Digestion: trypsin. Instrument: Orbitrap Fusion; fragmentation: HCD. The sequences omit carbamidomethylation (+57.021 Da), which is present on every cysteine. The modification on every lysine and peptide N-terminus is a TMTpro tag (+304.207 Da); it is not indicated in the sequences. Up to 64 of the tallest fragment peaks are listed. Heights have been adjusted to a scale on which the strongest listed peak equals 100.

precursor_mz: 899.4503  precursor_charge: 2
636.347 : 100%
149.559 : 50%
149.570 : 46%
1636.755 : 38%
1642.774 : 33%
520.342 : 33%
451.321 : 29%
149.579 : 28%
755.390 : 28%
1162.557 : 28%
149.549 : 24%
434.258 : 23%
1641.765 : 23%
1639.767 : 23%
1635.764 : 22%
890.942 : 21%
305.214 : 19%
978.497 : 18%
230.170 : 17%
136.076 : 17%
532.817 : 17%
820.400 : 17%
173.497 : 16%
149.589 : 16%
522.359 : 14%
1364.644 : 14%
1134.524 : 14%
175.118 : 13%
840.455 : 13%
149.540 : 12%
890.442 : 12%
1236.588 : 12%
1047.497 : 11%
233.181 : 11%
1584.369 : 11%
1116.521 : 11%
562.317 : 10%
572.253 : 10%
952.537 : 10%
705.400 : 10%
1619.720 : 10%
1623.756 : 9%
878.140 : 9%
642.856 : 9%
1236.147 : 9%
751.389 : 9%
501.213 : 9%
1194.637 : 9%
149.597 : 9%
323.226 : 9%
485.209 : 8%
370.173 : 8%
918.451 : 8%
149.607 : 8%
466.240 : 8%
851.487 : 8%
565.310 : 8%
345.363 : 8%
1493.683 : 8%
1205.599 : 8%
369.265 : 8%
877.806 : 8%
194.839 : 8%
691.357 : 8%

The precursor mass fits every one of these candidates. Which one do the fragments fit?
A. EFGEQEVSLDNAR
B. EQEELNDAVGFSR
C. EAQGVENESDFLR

B
In terms of matched b and y ions, the counts are 4 for A, 12 for B and 4 for C.

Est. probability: 99%
Fragment ions:
y1: 175.118
y4: 466.240
y5: 565.310
y6: 636.347
y9: 978.497
y11: 1236.588
y12: 1364.644
b1: 434.258
b2: 562.317
b3: 691.357
b4: 820.400
b7: 1162.557
p-H2O(2+): 890.442
p-NH3(2+): 890.942
whole tag: 305.214